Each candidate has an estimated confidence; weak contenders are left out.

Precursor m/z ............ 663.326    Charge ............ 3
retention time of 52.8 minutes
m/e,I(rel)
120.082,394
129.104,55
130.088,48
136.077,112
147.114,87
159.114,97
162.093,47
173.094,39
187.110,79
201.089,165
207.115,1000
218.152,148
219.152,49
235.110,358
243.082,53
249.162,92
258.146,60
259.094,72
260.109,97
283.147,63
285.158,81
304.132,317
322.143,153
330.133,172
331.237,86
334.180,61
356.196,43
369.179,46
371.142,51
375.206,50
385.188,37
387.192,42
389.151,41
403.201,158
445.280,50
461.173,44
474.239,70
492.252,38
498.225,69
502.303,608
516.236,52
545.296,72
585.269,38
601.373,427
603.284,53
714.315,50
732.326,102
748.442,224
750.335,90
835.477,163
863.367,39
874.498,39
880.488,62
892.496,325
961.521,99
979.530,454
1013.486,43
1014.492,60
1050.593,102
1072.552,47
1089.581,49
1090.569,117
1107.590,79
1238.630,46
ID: SFSVAEEMQSGSFVGNLAK
P(correct): 99%
Modifications: none | Formula: C86H134N22O30S | Calculated mass: 1986.9357 Da | Share of listed intensity explained: 86% | Bonds covered: 15 of 18 | Protein match: Protocadherin beta-11 (PCDHB11, Q9Y5F2) | Protein's organism: Homo sapiens | Measured neutral mass: 1986.956 Da | Residues the ladder does not order: S1-F2, V4-A5
Explained peaks:
m/z 120.08: F immonium
m/z 129.10: y1-H2O
m/z 130.09: y1-NH3
m/z 147.11: y1
m/z 159.11: SV-CO internal
m/z 173.09: AE-CO internal
m/z 187.11: SV internal
m/z 201.09: AE internal
m/z 207.12: a2
m/z 218.15: y2
m/z 235.11: b2
m/z 258.15: SVA internal
m/z 259.09: EE internal
m/z 260.11: MQ internal
m/z 285.16: GNL internal
m/z 304.13: b3-H2O
m/z 322.14: b3
m/z 330.13: AEE internal
m/z 331.24: y3
m/z 334.18: FSV internal
m/z 356.20: GNLA internal
m/z 371.14: EMQ-H2O internal
m/z 387.19: SVAE internal
m/z 389.15: EMQ internal
m/z 403.20: b4-H2O
m/z 445.28: y4
m/z 461.17: AEEM internal
m/z 474.24: b5-H2O
m/z 492.25: b5
m/z 502.30: y5
m/z 545.30: y11-H2O++
m/z 601.37: y6
m/z 603.28: b6-H2O
m/z 732.33: b7-H2O
m/z 748.44: y7
m/z 750.34: b7
m/z 835.48: y8
m/z 863.37: b8-H2O
m/z 892.50: y9
m/z 961.52: y10-H2O
m/z 979.53: y10
m/z 1089.58: y11-H2O
m/z 1090.57: y11-NH3
m/z 1107.59: y11
m/z 1238.63: y12

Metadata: The sample was sourced from Homo sapiens. The fragmentation method was HCD.